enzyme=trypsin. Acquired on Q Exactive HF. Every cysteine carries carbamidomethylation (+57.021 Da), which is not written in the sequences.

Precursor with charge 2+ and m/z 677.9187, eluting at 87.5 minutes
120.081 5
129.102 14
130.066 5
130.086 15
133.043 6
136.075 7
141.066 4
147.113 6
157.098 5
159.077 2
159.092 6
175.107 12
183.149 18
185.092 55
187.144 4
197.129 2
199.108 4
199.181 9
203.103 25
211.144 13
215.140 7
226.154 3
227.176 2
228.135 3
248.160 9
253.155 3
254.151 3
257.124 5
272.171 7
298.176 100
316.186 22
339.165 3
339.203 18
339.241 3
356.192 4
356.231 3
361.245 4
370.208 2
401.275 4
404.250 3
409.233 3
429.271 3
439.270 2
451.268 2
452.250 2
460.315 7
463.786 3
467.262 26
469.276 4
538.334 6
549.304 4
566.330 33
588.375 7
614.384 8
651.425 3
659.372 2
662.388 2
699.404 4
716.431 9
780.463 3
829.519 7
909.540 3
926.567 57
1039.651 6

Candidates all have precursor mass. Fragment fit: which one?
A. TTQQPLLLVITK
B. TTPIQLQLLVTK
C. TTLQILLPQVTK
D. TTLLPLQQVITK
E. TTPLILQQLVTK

Final answer: D, TTLLPLQQVITK.

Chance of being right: 99%
Peak labels:
129.102  y1-H2O
130.086  y1-NH3
147.113  y1
175.107  a2
183.149  internal-LP-CO
185.092  b2-H2O
187.144  internal-TL-CO
197.129  internal-TL-H2O
199.181  internal-LL-CO
203.103  b2
211.144  internal-LP
215.140  internal-TL
227.176  internal-LL
228.135  internal-QV
248.160  y2
257.124  internal-QQ
298.176  b3-H2O
316.186  b3
339.203  internal-PLQ
356.192  internal-QQV
361.245  y3
370.208  internal-LQQ
401.275  a4
429.271  b4
460.315  y4
463.786  y8 2+
467.262  internal-PLQQ
469.276  internal-LQQV
566.330  internal-PLQQV
588.375  y5
699.404  y6-NH3
716.431  y6
829.519  y7
909.540  y8-NH3
926.567  y8
1039.651  y9